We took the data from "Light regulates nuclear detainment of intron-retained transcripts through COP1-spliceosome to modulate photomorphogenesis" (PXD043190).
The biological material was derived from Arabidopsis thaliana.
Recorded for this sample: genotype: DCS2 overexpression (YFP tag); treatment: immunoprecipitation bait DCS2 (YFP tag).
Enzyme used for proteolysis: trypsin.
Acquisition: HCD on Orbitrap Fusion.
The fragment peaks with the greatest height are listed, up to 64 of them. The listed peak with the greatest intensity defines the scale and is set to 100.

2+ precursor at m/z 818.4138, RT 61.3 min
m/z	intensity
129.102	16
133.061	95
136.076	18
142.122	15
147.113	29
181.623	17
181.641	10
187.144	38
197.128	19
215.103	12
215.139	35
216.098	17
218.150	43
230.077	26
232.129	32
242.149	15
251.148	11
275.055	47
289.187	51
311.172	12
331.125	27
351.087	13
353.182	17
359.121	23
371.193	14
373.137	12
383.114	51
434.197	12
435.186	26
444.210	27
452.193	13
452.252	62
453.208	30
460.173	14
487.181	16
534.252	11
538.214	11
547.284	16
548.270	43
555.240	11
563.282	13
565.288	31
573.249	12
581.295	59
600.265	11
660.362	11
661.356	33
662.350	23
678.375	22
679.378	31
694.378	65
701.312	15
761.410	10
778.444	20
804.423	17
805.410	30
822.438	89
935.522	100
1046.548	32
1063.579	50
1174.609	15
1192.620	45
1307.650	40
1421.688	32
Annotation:
y1 +K	147.113
y2 +A	218.150
y3 +A	289.187
y4 +Y	452.252
y5 +E	581.295
y6 +L	694.378
y7 +Q	822.438
y8 +L	935.522
y9 +Q	1063.579
y10 +E	1192.620
y11 +D	1307.650
y12 +N	1421.688
b2 +LT	215.139
b4 +ND	444.210
b5 +E	573.249
b6 +Q	701.312
y1-H2O	129.102
y5-H2O	563.282
y7-H2O	804.423
y7-NH3	805.410
y9-NH3	1046.548
y10-H2O	1174.609
b2-H2O	197.128
b3-H2O	311.172
b5-H2O	555.240
a2	187.144
int. TN	216.098
int. ND	230.077
int. QL	242.149
int. TND	331.125
int. EQL-H2O	353.182
int. NDE	359.121
int. EQL	371.193
int. DEQ	373.137
int. EYAA	435.186
int. NDEQ	487.181
imm. Y	136.076
Proposed peptide: LTNDEQLQLEYAAK
Est. probability: 99%
Could also be: none found
PTMs: none; Chemical formula: C71H114N18O26; Calculated mass: 1634.8152 Da; Precursor mass error: -1.3 ppm; Explained intensity: 65%; Cleavages seen: 12 of 13; Order taken from the database: L1-T2